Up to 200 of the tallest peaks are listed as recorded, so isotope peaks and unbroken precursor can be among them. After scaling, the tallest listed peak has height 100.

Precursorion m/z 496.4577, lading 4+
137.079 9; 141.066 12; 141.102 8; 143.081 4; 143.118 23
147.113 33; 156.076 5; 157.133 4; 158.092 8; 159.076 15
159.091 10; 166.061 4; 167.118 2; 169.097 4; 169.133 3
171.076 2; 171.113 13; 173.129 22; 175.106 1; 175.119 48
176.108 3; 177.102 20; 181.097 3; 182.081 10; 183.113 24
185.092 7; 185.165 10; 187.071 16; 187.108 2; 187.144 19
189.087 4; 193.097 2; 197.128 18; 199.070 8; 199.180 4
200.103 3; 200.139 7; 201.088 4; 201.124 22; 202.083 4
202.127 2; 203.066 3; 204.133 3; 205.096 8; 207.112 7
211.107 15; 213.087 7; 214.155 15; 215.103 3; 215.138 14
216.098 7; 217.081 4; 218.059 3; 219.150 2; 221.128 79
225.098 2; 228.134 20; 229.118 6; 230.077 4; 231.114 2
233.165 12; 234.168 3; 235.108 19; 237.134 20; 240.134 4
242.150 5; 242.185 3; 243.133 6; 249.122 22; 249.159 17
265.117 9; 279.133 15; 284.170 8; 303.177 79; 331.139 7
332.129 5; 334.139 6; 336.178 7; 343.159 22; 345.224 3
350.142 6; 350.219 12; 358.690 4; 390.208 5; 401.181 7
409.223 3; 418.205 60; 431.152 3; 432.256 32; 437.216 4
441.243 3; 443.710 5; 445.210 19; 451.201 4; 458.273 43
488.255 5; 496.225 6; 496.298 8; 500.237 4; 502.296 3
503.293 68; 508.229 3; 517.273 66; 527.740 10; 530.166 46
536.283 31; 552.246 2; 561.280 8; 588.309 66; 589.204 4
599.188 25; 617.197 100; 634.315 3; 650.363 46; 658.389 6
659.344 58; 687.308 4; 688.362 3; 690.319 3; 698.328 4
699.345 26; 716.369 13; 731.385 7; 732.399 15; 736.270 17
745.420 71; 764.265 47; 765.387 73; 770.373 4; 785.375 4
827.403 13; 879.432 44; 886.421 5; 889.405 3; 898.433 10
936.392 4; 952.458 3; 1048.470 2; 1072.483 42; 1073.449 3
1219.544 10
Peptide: C(pyrocam)RDDSFFGETSHNYHK
Assignment confidence: fair, 70%
Explained peaks: y1 at 147.113 | b3-H2O++ at 199.070 | y2 at 284.170 | y7++ at 443.710 | y8++ at 508.229 | y9-H2O++ at 527.740 | b4 at 530.166 | y4 at 561.280 | a5 at 589.204 | b5-H2O at 599.188 | b5 at 617.197 | y5 at 698.328 | a6 at 736.270 | b6 at 764.265 | y6 at 785.375 | y7 at 886.421 | y9 at 1072.483 | y10 at 1219.544

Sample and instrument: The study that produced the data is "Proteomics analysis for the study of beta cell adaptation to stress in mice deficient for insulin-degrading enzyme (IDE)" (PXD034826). Sample species: Mus musculus. enzyme=trypsin. For these measurements the instrument was timsTOF. Charge deconvolution was applied to those fragments whose charge was readable.